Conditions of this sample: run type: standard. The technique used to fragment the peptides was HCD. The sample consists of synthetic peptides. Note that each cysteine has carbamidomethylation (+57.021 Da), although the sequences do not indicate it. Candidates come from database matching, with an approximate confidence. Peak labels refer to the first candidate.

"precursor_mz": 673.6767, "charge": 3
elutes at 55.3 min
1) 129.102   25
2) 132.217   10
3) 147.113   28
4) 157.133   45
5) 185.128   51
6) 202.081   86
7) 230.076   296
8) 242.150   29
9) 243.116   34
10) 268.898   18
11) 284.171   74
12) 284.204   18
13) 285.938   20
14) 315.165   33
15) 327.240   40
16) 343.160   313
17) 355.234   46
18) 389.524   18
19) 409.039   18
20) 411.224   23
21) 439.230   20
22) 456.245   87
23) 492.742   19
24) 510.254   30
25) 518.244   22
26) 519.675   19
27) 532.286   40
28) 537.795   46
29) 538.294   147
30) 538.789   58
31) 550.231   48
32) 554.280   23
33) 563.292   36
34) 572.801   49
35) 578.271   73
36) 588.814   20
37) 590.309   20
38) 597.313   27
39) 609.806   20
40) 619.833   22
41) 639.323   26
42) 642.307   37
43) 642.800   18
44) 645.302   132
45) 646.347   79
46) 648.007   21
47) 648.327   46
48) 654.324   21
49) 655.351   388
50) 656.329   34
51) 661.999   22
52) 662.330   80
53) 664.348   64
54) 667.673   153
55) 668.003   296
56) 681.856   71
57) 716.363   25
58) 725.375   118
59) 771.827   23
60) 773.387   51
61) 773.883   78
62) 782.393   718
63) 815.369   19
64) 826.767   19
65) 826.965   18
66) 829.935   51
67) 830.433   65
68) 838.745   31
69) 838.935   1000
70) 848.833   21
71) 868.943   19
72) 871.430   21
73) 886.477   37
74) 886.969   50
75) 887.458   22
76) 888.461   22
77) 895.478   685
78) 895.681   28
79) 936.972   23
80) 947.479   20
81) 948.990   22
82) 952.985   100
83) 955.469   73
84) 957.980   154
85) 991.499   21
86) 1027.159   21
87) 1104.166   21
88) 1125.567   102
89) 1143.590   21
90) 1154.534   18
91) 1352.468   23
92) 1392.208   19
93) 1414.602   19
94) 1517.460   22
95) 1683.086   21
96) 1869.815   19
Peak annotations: 147.113 [y1 +K], 284.171 [y2 +H], 532.286 [y8^2], 681.856 [y11^2 +ALD], 725.375 [y12^2 +S], 782.393 [y13^2 +N], 838.935 [y14^2 +L], 895.478 [y15^2 +L], 952.985 [y16^2 +D], 230.076 [b2 +ND], 343.160 [b3 +L], 456.245 [b4 +L], 129.102 [y1-H2O], 716.363 [y12-H2O^2], 773.387 [y13-H2O^2], 773.883 [y13-NH3^2], 829.935 [y14-H2O^2], 886.477 [y15-H2O^2], 886.969 [y15-NH3^2], 202.081 [a2], 315.165 [a3], 667.673 [precursor-H2O^3], 668.003 [precursor-NH3^3], 157.133 [int(AL-CO)], 185.128 [int(AL)], 830.433 [y14-H2O^2 13C]
Putative peptide: NDLLNSALDIKEFFDHK (99%)
Formula: C91H139N23O29; Monoisotopic mass: 2018.0109 Da; Bond coverage: 9 of 16; Neutral mass: 2018.008 Da